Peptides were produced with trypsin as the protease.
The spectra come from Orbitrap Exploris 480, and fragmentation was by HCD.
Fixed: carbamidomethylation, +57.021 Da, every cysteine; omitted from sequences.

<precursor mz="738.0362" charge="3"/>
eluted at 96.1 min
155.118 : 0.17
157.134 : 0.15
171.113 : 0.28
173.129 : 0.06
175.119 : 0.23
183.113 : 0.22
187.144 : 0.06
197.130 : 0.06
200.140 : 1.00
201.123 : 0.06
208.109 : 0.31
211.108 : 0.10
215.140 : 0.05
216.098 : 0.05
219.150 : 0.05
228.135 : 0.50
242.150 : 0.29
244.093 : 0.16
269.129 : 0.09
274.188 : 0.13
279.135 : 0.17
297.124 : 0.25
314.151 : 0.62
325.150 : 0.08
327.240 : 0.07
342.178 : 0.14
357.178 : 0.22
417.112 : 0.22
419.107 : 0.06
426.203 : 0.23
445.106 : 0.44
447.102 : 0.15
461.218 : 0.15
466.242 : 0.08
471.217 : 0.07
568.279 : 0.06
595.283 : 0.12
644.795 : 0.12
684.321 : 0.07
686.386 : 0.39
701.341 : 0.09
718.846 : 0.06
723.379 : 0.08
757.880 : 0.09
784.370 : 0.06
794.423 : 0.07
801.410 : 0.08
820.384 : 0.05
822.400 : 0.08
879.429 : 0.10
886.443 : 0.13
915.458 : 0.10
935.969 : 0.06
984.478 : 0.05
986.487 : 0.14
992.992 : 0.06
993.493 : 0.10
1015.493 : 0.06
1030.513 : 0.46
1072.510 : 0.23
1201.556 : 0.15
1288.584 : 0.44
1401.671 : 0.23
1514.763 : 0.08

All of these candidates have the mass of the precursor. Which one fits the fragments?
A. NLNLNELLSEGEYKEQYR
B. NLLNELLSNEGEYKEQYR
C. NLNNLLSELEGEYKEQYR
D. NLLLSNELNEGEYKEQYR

NLNLNELLSEGEYKEQYR, candidate A.

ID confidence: 99%
Peaks accounted for: 200.140 is a2, 228.135 is b2, 1288.584 is y10, 1401.671 is y11, 175.119 is y1, 1072.510 is y8, 357.178 is internal LNE, 1201.556 is y9, 342.178 is b3, 886.443 is y6, 595.283 is y4, 644.795 is y10++, 993.493 is y16++ 13C, 211.108 is b2-NH3, 879.429 is y14++, 757.880 is y12++, 701.341 is y11++, 1514.763 is y12, 723.379 is y5, 466.242 is y3, 325.150 is b3-NH3, 822.400 is y13++, 992.992 is y16++, 1015.493 is y7, 935.969 is y15++, 984.478 is y16-NH3++